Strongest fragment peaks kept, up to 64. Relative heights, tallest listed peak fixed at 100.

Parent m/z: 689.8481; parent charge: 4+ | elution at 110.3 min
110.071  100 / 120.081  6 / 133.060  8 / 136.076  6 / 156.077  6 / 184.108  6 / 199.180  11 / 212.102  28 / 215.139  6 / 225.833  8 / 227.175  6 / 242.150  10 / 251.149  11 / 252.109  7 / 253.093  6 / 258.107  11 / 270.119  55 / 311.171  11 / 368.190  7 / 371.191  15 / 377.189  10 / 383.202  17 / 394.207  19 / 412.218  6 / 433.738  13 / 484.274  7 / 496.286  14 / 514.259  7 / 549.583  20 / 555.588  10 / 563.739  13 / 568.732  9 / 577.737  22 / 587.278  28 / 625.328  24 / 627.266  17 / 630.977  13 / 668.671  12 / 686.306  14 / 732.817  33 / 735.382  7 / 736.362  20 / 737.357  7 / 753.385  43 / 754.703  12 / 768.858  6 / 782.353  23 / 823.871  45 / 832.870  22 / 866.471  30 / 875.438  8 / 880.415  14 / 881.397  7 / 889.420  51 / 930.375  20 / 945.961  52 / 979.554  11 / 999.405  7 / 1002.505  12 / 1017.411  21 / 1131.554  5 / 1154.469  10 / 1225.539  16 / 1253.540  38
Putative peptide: RDLEGDEDSHVPNVTLLIQELIHN [high]
Elemental formula: C118H190N34O42 | Bonds covered: 17 of 23 | Protein: Protein polybromo-1 (PBRM1, Q86U86) | Protein positions: 761-784 | Species: Homo sapiens | Specificity: one end was not made by the enzyme
Assignments: y1 at 133.060, y2 at 270.119, y3 at 383.202, y4 at 496.286, y5 at 625.328, y6 at 753.385, y7 at 866.471, y7 2+ at 433.738, y8 at 979.554, b4 at 514.259, b6 at 686.306, b8 at 930.375, b9 at 1017.411, b10 at 1154.469, b10 2+ at 577.737, b11 at 1253.540, b11 2+ at 627.266, b13 2+ at 732.817, b14 2+ at 782.353, b15 2+ at 832.870, b15 3+ at 555.588, b16 2+ at 889.420, b17 2+ at 945.961, b17 3+ at 630.977, b18 2+ at 1002.505, b18 3+ at 668.671, b23 3+ at 875.438, y2-H2O at 252.109, y2-NH3 at 253.093, y6-H2O at 735.382, y6-NH3 at 736.362, b3-NH3 at 368.190, b3-H2O 2+ at 184.108, b9-H2O at 999.405, b10-H2O 2+ at 568.732, b15-H2O 2+ at 823.871, b16-H2O 2+ at 880.415, a11 at 1225.539, int. LL-CO at 199.180, int. PN at 212.102, int. TL at 215.139, int. LL at 227.175, int. IQ at 242.150, int. IH at 251.149, int. QE at 258.107, int. VPN at 311.171, int. IQE at 371.191, int. PNVT at 412.218, int. LIQE at 484.274, Imm-H at 110.071

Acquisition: The sample comes from Homo sapiens. Proteins were digested with trypsin. The fragmentation method was HCD, and the measurements were made on Q Exactive.